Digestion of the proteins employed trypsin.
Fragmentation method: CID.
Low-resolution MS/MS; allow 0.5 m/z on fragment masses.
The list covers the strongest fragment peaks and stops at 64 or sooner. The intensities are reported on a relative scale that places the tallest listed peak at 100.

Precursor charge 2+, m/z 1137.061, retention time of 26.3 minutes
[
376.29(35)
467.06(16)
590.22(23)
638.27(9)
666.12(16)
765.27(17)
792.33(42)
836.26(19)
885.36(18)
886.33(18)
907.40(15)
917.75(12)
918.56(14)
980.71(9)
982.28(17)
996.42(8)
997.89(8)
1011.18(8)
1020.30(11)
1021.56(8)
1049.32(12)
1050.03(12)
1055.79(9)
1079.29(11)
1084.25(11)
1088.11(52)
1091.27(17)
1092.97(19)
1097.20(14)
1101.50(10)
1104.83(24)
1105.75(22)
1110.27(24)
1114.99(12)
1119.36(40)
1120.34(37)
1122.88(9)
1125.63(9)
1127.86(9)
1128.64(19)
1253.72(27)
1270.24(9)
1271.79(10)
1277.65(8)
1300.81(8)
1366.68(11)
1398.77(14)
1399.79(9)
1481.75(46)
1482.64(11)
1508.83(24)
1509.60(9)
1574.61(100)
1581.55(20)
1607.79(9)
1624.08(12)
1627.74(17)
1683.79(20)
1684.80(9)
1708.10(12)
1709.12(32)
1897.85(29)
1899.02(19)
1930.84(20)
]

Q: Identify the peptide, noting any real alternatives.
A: [+229.1629]-IYC[+57.0215]VAC[+57.0215]QELDSDVDK[+229.1629]
Conf.: 99%

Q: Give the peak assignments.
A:
  376.29 y1+
  590.22 y3+
  638.27 a3+
  666.12 b3+
  765.27 b4+
  792.33 y5+
  836.26 b5+
  907.40 y6+
  996.42 b6+
  1020.30 y7+
  1127.86 prec-H2O++
  1253.72 b8+
  1277.65 y9+
  1366.68 b9+
  1481.75 b10+
  1482.64 b10+ iso1
  1508.83 y11+
  1607.79 y12+
  1683.79 b12+
  1684.80 b12+ iso1
  1897.85 b14+
  1899.02 b14+ iso1
  1930.84 y14+

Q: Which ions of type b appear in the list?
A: b3, b4, b5, b6, b8, b9, b10, b12 and b14.

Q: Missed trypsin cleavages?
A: No site was missed.

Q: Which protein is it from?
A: Protein ZNRD2 (ZNRD2, O60232), residues 68 to 82.